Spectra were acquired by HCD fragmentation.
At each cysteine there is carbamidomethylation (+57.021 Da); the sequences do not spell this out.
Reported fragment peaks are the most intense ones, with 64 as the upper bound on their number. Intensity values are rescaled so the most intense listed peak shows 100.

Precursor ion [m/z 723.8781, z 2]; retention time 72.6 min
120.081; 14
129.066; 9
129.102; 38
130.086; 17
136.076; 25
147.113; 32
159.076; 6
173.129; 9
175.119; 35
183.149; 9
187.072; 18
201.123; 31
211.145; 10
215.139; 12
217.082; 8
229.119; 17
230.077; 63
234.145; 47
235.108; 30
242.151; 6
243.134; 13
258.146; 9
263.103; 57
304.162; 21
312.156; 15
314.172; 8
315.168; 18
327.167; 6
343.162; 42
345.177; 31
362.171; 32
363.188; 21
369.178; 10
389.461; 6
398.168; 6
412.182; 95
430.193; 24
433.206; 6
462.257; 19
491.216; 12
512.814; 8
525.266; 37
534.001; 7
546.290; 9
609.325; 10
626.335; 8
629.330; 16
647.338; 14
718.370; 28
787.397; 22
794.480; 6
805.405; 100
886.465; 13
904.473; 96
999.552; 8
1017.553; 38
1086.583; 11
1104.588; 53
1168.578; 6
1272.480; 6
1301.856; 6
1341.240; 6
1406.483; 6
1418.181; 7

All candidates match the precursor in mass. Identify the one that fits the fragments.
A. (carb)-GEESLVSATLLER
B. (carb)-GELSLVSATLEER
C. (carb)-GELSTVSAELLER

(carb)-GELSLVSATLEER (B). Matched b and y ions per candidate: 3 for A, 13 for B and 7 for C.

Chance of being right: 99%
Annotation:
- SA internal, 159.076
- LS-28 internal, 173.129
- y1, 175.119
- LS internal, 201.123
- TL internal, 215.139
- b2, 230.077
- EL internal, 243.134
- VSA internal, 258.146
- y2, 304.162
- a3, 315.168
- b3, 343.162
- b4-18, 412.182
- b4, 430.193
- y3, 433.206
- b5-18, 525.266
- y4, 546.290
- y5-18, 629.330
- y5, 647.338
- y6, 718.370
- y7-18, 787.397
- y7, 805.405
- y8-18, 886.465
- y8, 904.473
- y9-18, 999.552
- y9, 1017.553
- y10-18, 1086.583
- y10, 1104.588